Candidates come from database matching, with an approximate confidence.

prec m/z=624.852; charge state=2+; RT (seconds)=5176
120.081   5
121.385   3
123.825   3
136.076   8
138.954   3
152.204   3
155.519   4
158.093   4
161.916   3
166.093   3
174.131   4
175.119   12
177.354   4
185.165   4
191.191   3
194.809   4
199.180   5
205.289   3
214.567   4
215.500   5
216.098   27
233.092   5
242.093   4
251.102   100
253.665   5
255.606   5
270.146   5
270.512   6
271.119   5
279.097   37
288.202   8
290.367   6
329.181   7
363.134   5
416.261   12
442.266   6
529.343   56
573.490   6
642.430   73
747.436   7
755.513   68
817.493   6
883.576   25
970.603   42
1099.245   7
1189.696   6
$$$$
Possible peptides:
* DYSQLLLQIR, high
Calculated monoisotopic mass: 1247.6874 Da
Peak annotations: 175.119 = y1; 288.202 = y2; 416.261 = y3; 529.343 = y4; 642.430 = y5; 755.513 = y6; 883.576 = y7; 970.603 = y8; 279.097 = b2; 158.093 = y1-NH3; 251.102 = a2; 216.098 = int(SQ); 329.181 = int(SQL); 442.266 = int(SQLL); 136.076 = imm Y

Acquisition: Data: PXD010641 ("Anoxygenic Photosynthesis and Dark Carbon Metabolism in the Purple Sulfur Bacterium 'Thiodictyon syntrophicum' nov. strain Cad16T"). Source species: Candidatus Thiodictyon syntrophicum str. Cad16. Recorded for this sample: strain: Cad16T; genome: GCA_002813775.1; material: cells from in situ dialysis bag culture; medium: autotrophic Pfennig's medium II; setting: Lake Cadagno chemocline, in situ. Protease used: trypsin. Acquisition details: instrument Q Exactive, fragmentation HCD.